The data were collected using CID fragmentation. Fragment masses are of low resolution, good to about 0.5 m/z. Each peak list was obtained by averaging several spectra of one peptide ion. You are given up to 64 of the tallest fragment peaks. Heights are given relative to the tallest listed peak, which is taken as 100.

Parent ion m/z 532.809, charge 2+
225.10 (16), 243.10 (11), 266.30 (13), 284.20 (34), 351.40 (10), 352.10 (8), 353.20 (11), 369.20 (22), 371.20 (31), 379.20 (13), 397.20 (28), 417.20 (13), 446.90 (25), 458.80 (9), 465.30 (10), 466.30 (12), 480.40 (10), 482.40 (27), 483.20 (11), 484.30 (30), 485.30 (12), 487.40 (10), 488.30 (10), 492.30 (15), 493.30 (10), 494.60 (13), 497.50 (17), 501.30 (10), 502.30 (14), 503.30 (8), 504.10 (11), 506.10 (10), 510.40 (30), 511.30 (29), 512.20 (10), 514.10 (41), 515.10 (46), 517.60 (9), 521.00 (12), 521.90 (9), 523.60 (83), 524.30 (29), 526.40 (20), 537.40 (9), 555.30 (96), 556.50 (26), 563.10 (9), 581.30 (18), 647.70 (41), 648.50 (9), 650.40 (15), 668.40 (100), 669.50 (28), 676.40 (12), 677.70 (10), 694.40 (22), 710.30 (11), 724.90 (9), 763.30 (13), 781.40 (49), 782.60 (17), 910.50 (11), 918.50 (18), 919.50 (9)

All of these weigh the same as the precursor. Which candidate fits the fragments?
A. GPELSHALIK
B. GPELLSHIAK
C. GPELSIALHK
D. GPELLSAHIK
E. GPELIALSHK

Option E.

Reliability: very strong
Peaks accounted for:
284.20 y2
353.20 y3-H2O
369.20 a4
371.20 y3
379.20 b4-H2O
397.20 b4
466.30 y4-H2O
484.30 y4
485.30 y4 M+1
492.30 b5-H2O
510.40 b5
523.60 parent-H2O++
555.30 y5
581.30 b6
650.40 y6-H2O
668.40 y6
669.50 y6 M+1
676.40 b7-H2O
694.40 b7
781.40 y7 or b8
910.50 y8
918.50 b9
919.50 b9 M+1